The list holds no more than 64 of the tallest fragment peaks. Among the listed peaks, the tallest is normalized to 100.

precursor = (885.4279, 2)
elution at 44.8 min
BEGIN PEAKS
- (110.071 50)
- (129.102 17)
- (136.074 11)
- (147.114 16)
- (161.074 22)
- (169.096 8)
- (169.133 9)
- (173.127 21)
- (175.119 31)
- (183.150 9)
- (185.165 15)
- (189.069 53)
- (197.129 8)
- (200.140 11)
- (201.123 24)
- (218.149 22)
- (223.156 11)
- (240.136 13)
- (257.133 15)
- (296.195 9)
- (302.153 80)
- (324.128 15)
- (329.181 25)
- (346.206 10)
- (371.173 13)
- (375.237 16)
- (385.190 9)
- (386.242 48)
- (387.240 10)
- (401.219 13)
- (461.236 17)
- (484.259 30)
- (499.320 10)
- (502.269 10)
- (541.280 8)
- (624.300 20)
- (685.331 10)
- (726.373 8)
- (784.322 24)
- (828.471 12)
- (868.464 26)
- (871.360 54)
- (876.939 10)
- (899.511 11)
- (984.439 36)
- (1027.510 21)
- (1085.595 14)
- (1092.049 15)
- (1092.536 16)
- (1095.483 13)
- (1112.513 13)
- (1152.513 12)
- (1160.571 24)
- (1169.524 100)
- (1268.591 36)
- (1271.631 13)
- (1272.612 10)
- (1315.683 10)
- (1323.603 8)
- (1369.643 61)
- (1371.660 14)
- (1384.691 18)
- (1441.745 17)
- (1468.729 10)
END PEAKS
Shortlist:
- GMLVTVGQLSC[Carbamidomethyl]YDQAK	0.99
Error: -4.3 ppm; Intensity explained: 58%; Bonds covered: 14 of 15; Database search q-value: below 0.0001; Protein match: Mitochondrial dicarboxylate carrier (SLC25A10, A0AAA9TQD3); Position in protein: 171-186; Observed mass: 1768.841 Da; Order not shown by the fragments: G1-M2
Fragment ions:
mz,ion
147.114,y1
218.149,y2
346.206,y3
461.236,y4
624.300,y5
784.322,y6
871.360,y7
984.439,y8
1112.513,y9
1169.524,y10
1268.591,y11
1369.643,y12
685.331,y12²⁺
1468.729,y13
189.069,b2
302.153,b3
401.219,b4
502.269,b5
899.511,b9
129.102,y1-H2O
200.140,y2-H2O
201.123,y2-NH3
329.181,y3-NH3
1095.483,y9-NH3
1152.513,y10-NH3
484.259,b5-H2O
161.074,a2
136.074,imm(Y)

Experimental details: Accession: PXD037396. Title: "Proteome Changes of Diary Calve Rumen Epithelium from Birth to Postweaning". This sample is of Bos taurus origin. The sample: strain: Holstein; material: rumen epithelium. The proteins were cleaved with trypsin. Spectra were acquired by HCD fragmentation; the instrument was Q Exactive HF.